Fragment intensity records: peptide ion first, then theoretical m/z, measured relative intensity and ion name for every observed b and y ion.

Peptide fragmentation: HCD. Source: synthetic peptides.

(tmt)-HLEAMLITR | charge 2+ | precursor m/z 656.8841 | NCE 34
175.119 | 939 (y(1))
276.167 | 90 (y(2))
340.700 | 390 (b(4)^2)
367.229 | 999 (b(1))
389.251 | 80 (y(3))
406.220 | 430 (b(5)^2)
462.762 | 220 (b(6)^2)
480.313 | 380 (b(2))
502.335 | 90 (y(4))
569.828 | 90 (b(8)^2)
609.356 | 460 (b(3))
633.375 | 110 (y(5))
680.393 | 380 (b(4))
704.412 | 569 (y(6))
811.433 | 669 (b(5))
833.455 | 529 (y(7))
924.517 | 609 (b(6))
946.539 | 999 (y(8))
1037.602 | 230 (b(7))
1138.649 | 140 (b(8))

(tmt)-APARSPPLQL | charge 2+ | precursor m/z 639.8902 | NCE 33
132.102 | 37 (y(1))
260.160 | 130 (y(2))
301.207 | 999 (b(1))
356.719 | 55 (b(5)^2)
405.245 | 37 (b(6)^2)
453.772 | 111 (b(7)^2)
469.297 | 19 (b(3))
470.297 | 55 (y(4))
510.314 | 259 (b(8)^2)
567.350 | 518 (y(5))
574.343 | 980 (b(9)^2)
625.398 | 204 (b(4))
654.382 | 55 (y(6))
712.430 | 111 (b(5))
881.520 | 55 (y(8))
978.573 | 574 (y(9))
1019.620 | 74 (b(8))

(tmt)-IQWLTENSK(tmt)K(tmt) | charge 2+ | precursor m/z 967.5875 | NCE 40
343.254 | 729 (b(1))
376.276 | 310 (y(1))
471.313 | 999 (b(2))
532.329 | 20 (y(5)^2)
582.853 | 20 (y(6)^2)
639.395 | 30 (y(7)^2)
657.392 | 420 (b(3))
732.435 | 20 (y(8)^2)
733.534 | 180 (y(2))
770.476 | 240 (b(4))
796.464 | 30 (y(9)^2)
820.566 | 200 (y(3))
871.524 | 120 (b(5))
934.609 | 240 (y(4))
1000.567 | 100 (b(6))
1063.651 | 140 (y(5))
1114.609 | 100 (b(7))
1164.699 | 360 (y(6))
1201.641 | 40 (b(8))
1277.783 | 200 (y(7))
1463.862 | 140 (y(8))
1591.921 | 70 (y(9))

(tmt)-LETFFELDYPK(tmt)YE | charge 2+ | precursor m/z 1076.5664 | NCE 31
343.254 | 300 (b(1))
472.297 | 390 (b(2))
573.345 | 270 (b(3))
668.382 | 50 (y(3))
720.413 | 330 (b(4))
765.434 | 869 (y(4))
867.481 | 200 (b(5))
921.508 | 400 (b(11)^2)
928.498 | 999 (y(5))
996.524 | 320 (b(6))
1003.040 | 300 (b(12)^2)
1043.525 | 210 (y(6))
1109.608 | 140 (b(7))
1156.609 | 180 (y(7))
1224.635 | 609 (b(8))
1285.651 | 90 (y(8))
1387.698 | 130 (b(9))
1432.720 | 70 (y(9))
1579.788 | 20 (y(10))
1680.836 | 30 (y(11))

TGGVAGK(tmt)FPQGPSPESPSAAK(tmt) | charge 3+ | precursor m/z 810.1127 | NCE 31
159.076 | 20 (b(2))
216.098 | 120 (b(3))
315.166 | 70 (b(4))
351.721 | 140 (y(5)^2)
376.276 | 170 (y(1))
386.203 | 30 (b(5))
395.237 | 80 (y(6)^2)
400.745 | 20 (b(7)^2)
447.313 | 170 (y(2))
474.279 | 30 (b(8)^2)
508.285 | 380 (y(8)^2)
518.350 | 110 (y(3))
522.806 | 30 (b(9)^2)
551.801 | 30 (y(9)^2)
586.835 | 40 (b(10)^2)
600.327 | 130 (y(10)^2)
605.382 | 170 (y(4))
615.346 | 90 (b(11)^2)
628.838 | 170 (y(11)^2)
663.872 | 30 (b(12)^2)
692.867 | 10 (y(12)^2)
702.435 | 999 (y(5))
707.388 | 100 (b(13)^2)
741.393 | 370 (y(13)^2)
755.914 | 20 (b(14)^2)
789.467 | 450 (y(6))
800.483 | 270 (b(7))
814.928 | 70 (y(14)^2)
820.436 | 60 (b(15)^2)
863.952 | 80 (b(16)^2)
918.509 | 90 (y(7))
947.551 | 509 (b(8))
993.557 | 40 (y(15)^2)
1015.562 | 549 (y(8))
1022.067 | 150 (y(16)^2)
1057.586 | 160 (y(17)^2)
1102.594 | 90 (y(9))
1172.662 | 240 (b(10))
1199.647 | 140 (y(10))
1229.684 | 170 (b(11))
1256.668 | 180 (y(11))
1413.769 | 120 (b(13))
1481.780 | 60 (y(13))

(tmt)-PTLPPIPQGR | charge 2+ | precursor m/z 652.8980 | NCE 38
175.119 | 150 (y(1))
232.140 | 40 (y(2))
327.223 | 10 (b(1))
360.199 | 10 (y(3))
382.724 | 20 (y(7)^2)
428.271 | 569 (b(2))
457.252 | 250 (y(4))
541.355 | 909 (b(3))
570.336 | 10 (y(5))
638.407 | 70 (b(4))
667.389 | 120 (y(6))
735.460 | 20 (b(5))
764.441 | 999 (y(7))
848.544 | 200 (b(6))
877.525 | 120 (y(8))
978.573 | 80 (y(9))

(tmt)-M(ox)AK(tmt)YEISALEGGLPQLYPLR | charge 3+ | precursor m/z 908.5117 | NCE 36
175.119 | 150 (y(1))
288.203 | 10 (y(2))
377.206 | 30 (b(1))
385.256 | 260 (y(3))
403.254 | 20 (b(3)^2)
443.761 | 160 (y(7)^2)
484.786 | 40 (b(4)^2)
548.319 | 160 (y(4))
549.307 | 270 (b(5)^2)
605.849 | 130 (b(6)^2)
649.365 | 270 (b(7)^2)
661.403 | 120 (y(5))
684.883 | 330 (b(8)^2)
741.426 | 180 (b(9)^2)
789.462 | 80 (y(6))
805.947 | 160 (b(10)^2)
834.458 | 100 (b(11)^2)
862.968 | 250 (b(12)^2)
878.486 | 40 (y(16)^2)
886.515 | 999 (y(7))
919.510 | 170 (b(13)^2)
999.599 | 70 (y(8))
1032.066 | 40 (b(15)^2)
1056.620 | 230 (y(9))
1088.608 | 10 (b(16)^2)
1097.607 | 30 (b(5))
1113.641 | 719 (y(10))
1138.646 | 80 (y(18)^2)
1174.165 | 160 (y(19)^2)
1210.691 | 20 (b(6))
1242.684 | 589 (y(11))
1275.208 | 30 (b(19)^2)
1297.723 | 20 (b(7))
1355.768 | 300 (y(12))
1368.760 | 20 (b(8))
1426.805 | 200 (y(13))
1481.844 | 20 (b(9))
1513.837 | 290 (y(14))
1626.921 | 90 (y(15))
1755.964 | 30 (y(16))
1838.013 | 10 (b(13))
1919.027 | 20 (y(17))

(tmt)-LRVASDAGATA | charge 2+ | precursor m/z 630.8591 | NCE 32
191.103 | 539 (y(2))
262.140 | 20 (y(3))
343.254 | 30 (b(1))
436.264 | 999 (b(6)^2)
471.782 | 60 (b(7)^2)
499.355 | 20 (b(2))
500.293 | 450 (b(8)^2)
535.811 | 829 (b(9)^2)
586.335 | 729 (b(10)^2)
669.461 | 20 (b(4))
871.520 | 110 (b(6))
918.464 | 20 (y(10))
942.557 | 50 (b(7))
999.578 | 130 (b(8))
1070.616 | 190 (b(9))

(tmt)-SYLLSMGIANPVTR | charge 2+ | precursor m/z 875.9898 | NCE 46
175.119 | 569 (y(1))
276.167 | 90 (y(2))
317.202 | 999 (b(1))
472.288 | 250 (y(4))
480.266 | 649 (b(2))
586.331 | 40 (y(5))
593.350 | 480 (b(3))
657.368 | 50 (y(6))
706.434 | 280 (b(4))
793.466 | 260 (b(5))
827.473 | 80 (y(8))
924.506 | 60 (b(6))
958.514 | 30 (y(9))
981.528 | 300 (b(7))
1045.546 | 60 (y(10))
1158.630 | 60 (y(11))
1271.714 | 30 (y(12))